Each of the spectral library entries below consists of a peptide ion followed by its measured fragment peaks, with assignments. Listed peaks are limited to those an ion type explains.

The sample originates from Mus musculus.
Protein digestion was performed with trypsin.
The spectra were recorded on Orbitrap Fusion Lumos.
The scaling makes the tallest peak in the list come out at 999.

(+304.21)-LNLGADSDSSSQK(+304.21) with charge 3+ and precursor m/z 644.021
175.072, Intensität 177 (int. SS)
185.056, Intensität 113 (int. DS-H2O)
187.073, Intensität 106 (int. AD)
203.068, Intensität 134 (int. DS)
305.216, Intensität 359 (tag ion)
390.307, Intensität 228 (a1)
418.301, Intensität 798 (b1)
451.322, Intensität 938 (y1)
532.343, Intensität 999 (b2)
562.354, Intensität 226 (y2-NH3)
579.384, Intensität 262 (y2)
617.427, Intensität 194 (a3)
666.416, Intensität 278 (y3)
702.443, Intensität 589 (b4)
773.488, Intensität 284 (b5)
823.459, Intensität 116 (y5-NH3)
888.526, Intensität 307 (b6)
938.473, Intensität 126 (y6-NH3)
Confidence: very strong, 99%

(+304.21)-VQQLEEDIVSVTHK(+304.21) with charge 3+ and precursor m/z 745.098
101.072, Intensität 93 (imm(Q))
102.056, Intensität 133 (imm(E))
110.072, Intensität 572 (imm(H))
201.126, Intensität 89 (int. VT)
239.115, Intensität 84 (int. TH)
243.134, Intensität 73 (int. LE)
257.125, Intensität 85 (int. QQ)
294.695, Intensität 368 (y2 2+)
305.216, Intensität 219 (tag ion)
345.219, Intensität 199 (y3 2+)
356.110, Intensität 124 (int. EED-H2O)
374.122, Intensität 102 (int. EED)
376.289, Intensität 148 (a1)
404.286, Intensität 457 (b1)
451.322, Intensität 996 (y1)
487.205, Intensität 66 (int. LEED)
532.343, Intensität 500 (b2)
588.382, Intensität 590 (y2)
643.382, Intensität 60 (b3-NH3)
660.402, Intensität 999 (b3)
689.429, Intensität 648 (y3)
756.466, Intensität 68 (b4-NH3)
773.483, Intensität 413 (b4)
875.538, Intensität 252 (y5)
902.528, Intensität 297 (b5)
974.605, Intensität 93 (y6)
1031.578, Intensität 195 (b6)
1129.590, Intensität 76 (b7-NH3)
1146.602, Intensität 699 (b7)
1259.689, Intensität 76 (b8)
Confidence: very strong, 99%

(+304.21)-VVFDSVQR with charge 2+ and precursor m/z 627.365
101.071, Intensität 66 (imm(Q))
112.088, Intensität 40 (imm(R-NH3))
120.081, Intensität 69 (imm(F))
158.094, Intensität 91 (y1-NH3)
175.120, Intensität 514 (y1)
228.134, Intensität 36 (int. VQ)
247.147, Intensität 36 (int. VF)
263.104, Intensität 39 (int. FD)
286.152, Intensität 213 (y2-NH3)
303.179, Intensität 75 (y2)
305.216, Intensität 229 (tag ion)
350.135, Intensität 42 (int. FDS)
362.172, Intensität 37 (int. VFD)
376.290, Intensität 212 (a1)
402.248, Intensität 55 (y3)
404.285, Intensität 485 (b1)
449.209, Intensität 37 (int. VFDS)
471.270, Intensität 63 (y4-H2O)
472.256, Intensität 36 (y4-NH3)
489.280, Intensität 999 (y4)
503.353, Intensität 300 (b2)
587.282, Intensität 68 (y5-NH3)
604.312, Intensität 76 (y5)
650.426, Intensität 95 (b3)
751.378, Intensität 50 (y6)
765.452, Intensität 286 (b4)
834.474, Intensität 62 (b5-H2O)
850.447, Intensität 85 (y7)
852.480, Intensität 182 (b5)
1079.605, Intensität 41 (b7)
Confidence: very strong, 99%

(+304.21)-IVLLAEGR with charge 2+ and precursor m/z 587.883
112.088, Intensität 97 (imm(R-NH3))
158.093, Intensität 269 (y1-NH3)
175.120, Intensität 700 (y1)
215.115, Intensität 232 (y2-NH3)
232.142, Intensität 999 (y2)
305.215, Intensität 482 (tag ion)
326.244, Intensität 133 (int. VLL)
361.186, Intensität 79 (y3)
390.307, Intensität 224 (a1)
418.300, Intensität 555 (b1)
432.223, Intensität 195 (y4)
517.370, Intensität 556 (b2)
630.454, Intensität 642 (b3)
658.396, Intensität 152 (y6)
743.539, Intensität 300 (b4)
757.462, Intensität 334 (y7)
943.615, Intensität 78 (b6)
Confidence: very strong, 99%